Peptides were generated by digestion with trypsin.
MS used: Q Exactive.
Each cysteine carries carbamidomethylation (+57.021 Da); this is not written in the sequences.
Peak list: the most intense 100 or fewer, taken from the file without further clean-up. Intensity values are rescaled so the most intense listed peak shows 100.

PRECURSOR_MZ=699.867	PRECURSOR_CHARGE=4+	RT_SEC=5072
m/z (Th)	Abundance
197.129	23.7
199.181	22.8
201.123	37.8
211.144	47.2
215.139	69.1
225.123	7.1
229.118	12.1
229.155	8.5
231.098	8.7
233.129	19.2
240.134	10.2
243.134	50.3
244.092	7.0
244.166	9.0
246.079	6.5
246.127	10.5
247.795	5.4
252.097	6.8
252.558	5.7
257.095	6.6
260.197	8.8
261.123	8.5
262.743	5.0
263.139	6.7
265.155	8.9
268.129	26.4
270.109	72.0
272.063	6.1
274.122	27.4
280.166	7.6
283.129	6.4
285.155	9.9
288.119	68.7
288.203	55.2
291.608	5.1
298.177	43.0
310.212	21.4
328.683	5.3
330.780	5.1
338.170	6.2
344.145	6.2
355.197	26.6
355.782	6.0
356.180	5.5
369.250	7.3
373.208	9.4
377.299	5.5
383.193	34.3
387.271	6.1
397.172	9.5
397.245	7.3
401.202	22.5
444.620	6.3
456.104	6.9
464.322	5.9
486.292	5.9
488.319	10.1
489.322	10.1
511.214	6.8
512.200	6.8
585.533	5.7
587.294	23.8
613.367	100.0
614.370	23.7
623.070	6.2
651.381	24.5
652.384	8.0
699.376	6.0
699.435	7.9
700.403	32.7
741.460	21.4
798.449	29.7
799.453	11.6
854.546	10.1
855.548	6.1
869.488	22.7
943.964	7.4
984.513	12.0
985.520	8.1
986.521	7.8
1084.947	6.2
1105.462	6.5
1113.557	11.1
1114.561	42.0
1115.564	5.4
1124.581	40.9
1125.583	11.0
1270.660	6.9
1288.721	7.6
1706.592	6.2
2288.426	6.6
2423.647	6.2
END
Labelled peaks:
y2 +LR: 288.20
y5 +PVE: 613.37
y6 +K: 741.46
y7 +L: 854.55
y11: 1288.72
y16++: 943.96
b3 +GET: 288.12
b4 +L: 401.20
b3-H2O: 270.11
b4-H2O: 383.19
a4: 373.21
int LSP-H2O: 280.17
int LSP: 298.18
int PLV: 310.21
int SPLV: 397.25
y5 isotope: 614.37
y7 isotope: 855.55
Likeliest peptide: GETLLSPLVM(ox)CGPHGTEFLKPVELR (90%)
Molecular formula: C124H202N32O37S2; Monoisotopic mass: 2795.4350 Da; Matched intensity: 34%; Measured neutral mass: 2795.439 Da; Order not fixed by the main ion series: G1-T3, L5-V9, M10-H14, G15-F18, P21-E23, L24-R25